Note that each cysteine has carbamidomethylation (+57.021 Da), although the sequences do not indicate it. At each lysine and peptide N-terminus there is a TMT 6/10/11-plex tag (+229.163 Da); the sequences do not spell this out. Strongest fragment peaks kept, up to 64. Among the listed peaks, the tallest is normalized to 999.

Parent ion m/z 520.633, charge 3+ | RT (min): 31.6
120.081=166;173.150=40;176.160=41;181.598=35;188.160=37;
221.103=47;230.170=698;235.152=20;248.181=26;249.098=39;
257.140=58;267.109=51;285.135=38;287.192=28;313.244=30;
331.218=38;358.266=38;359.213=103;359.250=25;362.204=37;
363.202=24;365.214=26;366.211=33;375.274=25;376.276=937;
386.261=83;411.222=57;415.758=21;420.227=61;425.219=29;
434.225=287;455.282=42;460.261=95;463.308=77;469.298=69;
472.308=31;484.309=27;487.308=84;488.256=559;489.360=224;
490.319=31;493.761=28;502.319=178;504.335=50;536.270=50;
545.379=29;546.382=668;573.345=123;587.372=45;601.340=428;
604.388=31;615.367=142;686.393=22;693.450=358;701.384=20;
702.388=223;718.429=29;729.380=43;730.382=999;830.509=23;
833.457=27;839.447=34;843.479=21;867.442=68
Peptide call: EEIEHFGIK
Confidence: very strong
Modified residues: only the fixed ones
Calculated monoisotopic mass: 1558.8761 Da
Matched intensity: 79%
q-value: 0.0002
Ion assignments: b4 730.382, y1 376.276, whole tag 230.170, y3 546.382, b2 488.256, b3 601.340, y4 693.450, b5++ 434.225, y2 489.360, a4 702.388, Imm-F 120.081, a3 573.345, b1 359.213, a2 460.261, b5 867.442, internal HF-CO 257.140, internal EH 267.109, b7++ 536.270, internal EH-H2O 249.098, y1-H2O 358.266, a1 331.218, internal HF 285.135, a5 839.447, b5-H2O++ 425.219, y1-NH3 359.250, y5 830.509, y5++ 415.758

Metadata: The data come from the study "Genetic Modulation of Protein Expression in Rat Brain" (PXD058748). The sample originates from Rattus norvegicus. Protease for the digest: trypsin. Precursors were fragmented using HCD; instrument: Orbitrap Fusion.